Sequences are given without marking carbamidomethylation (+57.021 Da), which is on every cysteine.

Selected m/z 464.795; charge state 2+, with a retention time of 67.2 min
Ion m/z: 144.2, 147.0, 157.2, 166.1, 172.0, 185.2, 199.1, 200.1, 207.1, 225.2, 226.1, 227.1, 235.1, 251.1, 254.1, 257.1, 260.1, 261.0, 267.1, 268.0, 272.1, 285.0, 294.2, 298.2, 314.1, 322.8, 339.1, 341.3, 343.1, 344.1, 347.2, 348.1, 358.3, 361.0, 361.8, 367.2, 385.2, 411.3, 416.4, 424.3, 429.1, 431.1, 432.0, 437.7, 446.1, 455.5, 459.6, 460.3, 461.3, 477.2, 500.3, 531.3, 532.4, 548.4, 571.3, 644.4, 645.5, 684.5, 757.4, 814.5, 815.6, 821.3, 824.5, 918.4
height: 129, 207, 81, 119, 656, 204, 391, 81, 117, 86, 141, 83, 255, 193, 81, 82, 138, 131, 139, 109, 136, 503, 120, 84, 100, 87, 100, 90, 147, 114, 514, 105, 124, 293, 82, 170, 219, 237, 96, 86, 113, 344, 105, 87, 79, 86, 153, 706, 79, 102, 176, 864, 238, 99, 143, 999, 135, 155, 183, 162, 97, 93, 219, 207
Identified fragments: 147.0 [y(1) +K]; 260.1 [y(2) +L]; 347.2 [y(3) +S]; 460.3 [y(4) +I]; 531.3 [y(5) +A]; 644.4 [y(6) +I]; 322.8 [y(6)^2+]; 757.4 [y(7) +L]; 814.5 [y(8) +G]; 172.0 [b(2) +NG]; 285.0 [b(3) +L]; 267.1 [b(3)-H2O]; 257.1 [a(3)]; 461.3 [y(4) M+1]; 532.4 [y(5) M+1]; 645.5 [y(6) M+1]; 815.6 [y(8) M+1]
First choice: NGLIAISLK (prob. 0.99)
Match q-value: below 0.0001
Protein: DNA gyrase subunit A (gyrA, D6GSU6)
Taxon: Filifactor alocis

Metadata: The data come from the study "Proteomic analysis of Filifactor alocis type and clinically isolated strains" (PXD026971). Biological source: Filifactor alocis. Recorded for this sample: material: cells; medium: fastidious anaerobe agar; time: 3 days; extract: tryptic digest (PreOmics iST). Peptides were generated by digestion with trypsin. For these measurements the instrument was Orbitrap Fusion and fragmentation was done by HCD. Fragment m/z values are accurate only to about 0.5.